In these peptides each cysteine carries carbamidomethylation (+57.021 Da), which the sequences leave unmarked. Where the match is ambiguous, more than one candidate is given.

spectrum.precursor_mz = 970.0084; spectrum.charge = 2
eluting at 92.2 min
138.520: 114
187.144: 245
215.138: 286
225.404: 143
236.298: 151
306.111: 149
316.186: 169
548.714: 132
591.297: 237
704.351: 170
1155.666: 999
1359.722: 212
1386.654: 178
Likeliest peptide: TITYTGM(ox)PAGILLTVEDK (confidence 0.90)
PTMs: oxidation on M7 | Theoretical neutral mass: 1938.0020 Da | Share of listed intensity explained: 72% | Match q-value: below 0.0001 | Taxon: Bacillus subtilis | Measured neutral mass: 1938.002 Da | Stretches of unproven order: T1-I2, Y4-T5, G6-M7, P8-L13, T14-K18
Peak identities: a2 = 187.144, b2 = 215.138, internal-TGM(ox) = 306.111, b3 = 316.186, y5 = 591.297, y11 = 1155.666, y13 = 1359.722

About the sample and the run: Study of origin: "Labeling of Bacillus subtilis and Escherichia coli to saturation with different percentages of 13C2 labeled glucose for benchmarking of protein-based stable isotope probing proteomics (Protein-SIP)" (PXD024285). The study covers Escherichia coli and Bacillus subtilis subsp. subtilis 6051-HGW. Sample conditions: strain: ATCC 6051; material: cells; medium: Bacillus minimal medium with glucose; treatment: glucose-2-13C labeling; dose: 0% 13C2 glucose (natural abundance). The sample was digested using trypsin. Data were collected with HCD fragmentation on Q Exactive Plus.